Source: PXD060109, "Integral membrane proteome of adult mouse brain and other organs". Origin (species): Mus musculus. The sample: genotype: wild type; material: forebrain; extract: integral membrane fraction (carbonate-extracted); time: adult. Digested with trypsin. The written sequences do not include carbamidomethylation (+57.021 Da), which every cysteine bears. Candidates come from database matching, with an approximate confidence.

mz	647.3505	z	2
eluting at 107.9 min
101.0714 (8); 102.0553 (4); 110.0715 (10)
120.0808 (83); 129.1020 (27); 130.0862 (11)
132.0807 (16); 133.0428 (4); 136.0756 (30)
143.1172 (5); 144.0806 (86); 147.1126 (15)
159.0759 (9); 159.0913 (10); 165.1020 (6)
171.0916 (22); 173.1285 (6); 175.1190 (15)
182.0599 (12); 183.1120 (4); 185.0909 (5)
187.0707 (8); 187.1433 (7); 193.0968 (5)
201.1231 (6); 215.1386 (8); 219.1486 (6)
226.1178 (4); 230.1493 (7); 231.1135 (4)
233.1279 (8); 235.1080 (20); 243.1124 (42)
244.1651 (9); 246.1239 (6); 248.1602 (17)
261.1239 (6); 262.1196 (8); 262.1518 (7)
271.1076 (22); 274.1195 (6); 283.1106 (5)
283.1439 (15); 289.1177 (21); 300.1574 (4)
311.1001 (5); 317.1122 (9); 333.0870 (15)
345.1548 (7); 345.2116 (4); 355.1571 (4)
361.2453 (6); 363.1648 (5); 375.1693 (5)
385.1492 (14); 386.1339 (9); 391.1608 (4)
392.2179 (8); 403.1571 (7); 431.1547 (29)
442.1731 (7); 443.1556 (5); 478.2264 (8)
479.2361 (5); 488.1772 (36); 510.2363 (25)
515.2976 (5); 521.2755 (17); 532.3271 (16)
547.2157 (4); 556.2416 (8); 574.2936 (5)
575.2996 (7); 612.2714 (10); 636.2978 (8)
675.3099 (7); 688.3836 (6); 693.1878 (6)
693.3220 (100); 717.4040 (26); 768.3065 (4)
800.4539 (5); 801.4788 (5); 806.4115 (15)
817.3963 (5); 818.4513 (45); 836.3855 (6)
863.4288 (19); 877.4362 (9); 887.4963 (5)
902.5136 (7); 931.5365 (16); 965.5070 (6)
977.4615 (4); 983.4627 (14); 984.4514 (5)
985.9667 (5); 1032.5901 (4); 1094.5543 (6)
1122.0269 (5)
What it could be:
1. GGFTLTGQPIFR, probability 0.99
Theoretical neutral mass: 1292.6877 Da
Mass error: -1.0 ppm
Explained intensity: 19%
Bond coverage: 6 of 11
Source protein: Sodium/calcium exchanger 1 (Slc8a1, Q68FL0)
Position in protein: 636-647
Residues whose order the peaks leave open: G1-F3, G7-Q8, P9-F11
Fragment annotation: 175.1190 is y1, 532.3271 is y4, 717.4040 is y6, 818.4513 is y7, 931.5365 is y8, 1032.5901 is y9, 262.1196 is b3, 363.1648 is b4, 515.2976 is y4-NH3, 800.4539 is y7-H2O, 345.1548 is b4-H2O, 101.0714 is Q immonium, 120.0808 is F immonium